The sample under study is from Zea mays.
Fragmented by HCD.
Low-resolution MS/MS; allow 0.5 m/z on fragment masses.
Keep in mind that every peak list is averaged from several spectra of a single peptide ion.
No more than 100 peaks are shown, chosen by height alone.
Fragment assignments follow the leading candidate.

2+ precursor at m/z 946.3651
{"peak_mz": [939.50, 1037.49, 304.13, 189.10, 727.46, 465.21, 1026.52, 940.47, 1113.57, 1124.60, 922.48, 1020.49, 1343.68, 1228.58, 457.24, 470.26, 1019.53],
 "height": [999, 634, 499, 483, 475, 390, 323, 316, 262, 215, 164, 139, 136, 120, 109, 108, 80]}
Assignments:
940.47	y8+
1037.49	y9+
1124.60	y10+
304.13	b3+
457.24	y4-NH3+
727.46	y7-H3PO4+
922.48	y8-H2O+
939.50	y9-H3PO4+
1019.53	y9-H2O+
1020.49	y9-NH3+
470.26	y9-H3PO4++
1026.52	y10-H3PO4+
1113.57	y11-H3PO4+
1228.58	y12-H3PO4+
1343.68	y13-H3PO4+
189.10	a2+
Ranked matches:
1. SESFDDSSPDS(ph)PSNNVK (0.70)
2. SESFDDSSPDSPS(ph)NNVK (0.25)